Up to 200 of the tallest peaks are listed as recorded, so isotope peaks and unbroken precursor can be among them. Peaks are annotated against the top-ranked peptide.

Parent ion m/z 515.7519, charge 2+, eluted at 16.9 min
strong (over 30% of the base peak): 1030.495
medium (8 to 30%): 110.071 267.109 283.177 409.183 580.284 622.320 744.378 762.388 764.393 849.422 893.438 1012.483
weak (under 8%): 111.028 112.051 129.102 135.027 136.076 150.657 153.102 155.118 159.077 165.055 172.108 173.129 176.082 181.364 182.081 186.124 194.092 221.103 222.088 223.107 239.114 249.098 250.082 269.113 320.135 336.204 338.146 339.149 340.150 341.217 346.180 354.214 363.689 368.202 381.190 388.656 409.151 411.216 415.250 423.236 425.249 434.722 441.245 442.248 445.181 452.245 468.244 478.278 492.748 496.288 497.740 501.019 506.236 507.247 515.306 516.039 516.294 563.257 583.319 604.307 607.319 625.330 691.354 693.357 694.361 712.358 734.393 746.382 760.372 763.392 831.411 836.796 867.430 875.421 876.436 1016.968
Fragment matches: y1 +Y (182.081); y2 +S (269.113); y3 +A (340.150); y4 +K (468.244); y6 +PG (622.320); y7 +A (693.357); y8 +A (764.393); y9 +E (893.438); b2 +HE (267.109); b3 +A (338.146); b4 +A (409.183); b5 +P (506.236); b6 +G (563.257); b7 +K (691.354); b7^2 (346.180); b8 +A (762.388); b9 +S (849.422); y6-18 (604.307); y8-18 (746.382); y9-18 (875.421); b2-18 (249.098); b3-18 (320.135); b8-18 (744.378); b9-18 (831.411); a2 (239.114); a4 (381.190); a8 (734.393); precursor (1030.495); AS internal (159.077); GK internal (186.124); PGK internal (283.177); APGK internal (354.214); PGKAS internal (441.245); immonium H (110.071); immonium Y (136.076); b3 isotope (339.149); PGKAS internal isotope (442.248); y7 isotope (694.361); b8 isotope (763.392)
Likeliest peptide: HEAAPGKASY
Probability: 0.99
Calculated monoisotopic mass: 1029.4880 Da | Matched intensity: 80% | Backbone bonds with an ion: 9 of 9 | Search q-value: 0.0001 | Protein: SLAM family member 8 (SLAMF8, Q9P0V8) | Residues: 222-231 | Precursor neutral mass: 1029.489 Da | Stretches of unproven order: none

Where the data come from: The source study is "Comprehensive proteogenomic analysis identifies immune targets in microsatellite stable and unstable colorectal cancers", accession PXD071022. The sample is from Homo sapiens. Sample details: material: primary tumor tissue (sigmoid colon); clinical group: colon adenocarcinoma; extract: HLA class I peptides (W6/32 immunoprecipitation). Which protease was used? None; the peptides were measured undigested. The mass spectrometer was Orbitrap Ascend.